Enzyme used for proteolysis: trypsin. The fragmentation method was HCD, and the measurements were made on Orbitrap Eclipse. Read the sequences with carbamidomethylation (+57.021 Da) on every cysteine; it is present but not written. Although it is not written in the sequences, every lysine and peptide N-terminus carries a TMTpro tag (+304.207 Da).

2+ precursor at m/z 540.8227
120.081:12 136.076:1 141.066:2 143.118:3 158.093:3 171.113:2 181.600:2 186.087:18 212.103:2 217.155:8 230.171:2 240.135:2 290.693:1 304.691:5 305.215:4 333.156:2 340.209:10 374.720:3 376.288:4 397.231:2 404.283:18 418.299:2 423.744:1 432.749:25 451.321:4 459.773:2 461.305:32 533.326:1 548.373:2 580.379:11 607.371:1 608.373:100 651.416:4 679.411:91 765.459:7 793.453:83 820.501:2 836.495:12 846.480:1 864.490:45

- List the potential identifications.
  1) VGFANAVV | 99%

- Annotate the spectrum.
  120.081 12 immonium F
136.076 1 none
141.066 2 none
143.118 3 internal-AV-28
158.093 3 internal-AN-28
171.113 2 internal-AV
181.600 2 none
186.087 18 internal-AN
212.103 2 none
217.155 8 y2
230.171 2 none
240.135 2 none
290.693 1 none
304.691 5 none
305.215 4 tag ion
333.156 2 internal-FAN
340.209 10 none
374.720 3 none
376.288 4 a1
397.231 2 none
404.283 18 b1
418.299 2 none
423.744 1 none
432.749 25 none
451.321 4 none
459.773 2 none
461.305 32 b2
533.326 1 none
548.373 2 none
580.379 11 a3
607.371 1 none
608.373 100 b3
651.416 4 a4
679.411 91 b4
765.459 7 a5
793.453 83 b5
820.501 2 none
836.495 12 a6
846.480 1 b6-18
864.490 45 b6

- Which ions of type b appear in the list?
  b1, b2, b3, b4, b5 and b6.

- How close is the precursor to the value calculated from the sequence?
  theoretical_mz=540.8223; error=+0.8 ppm.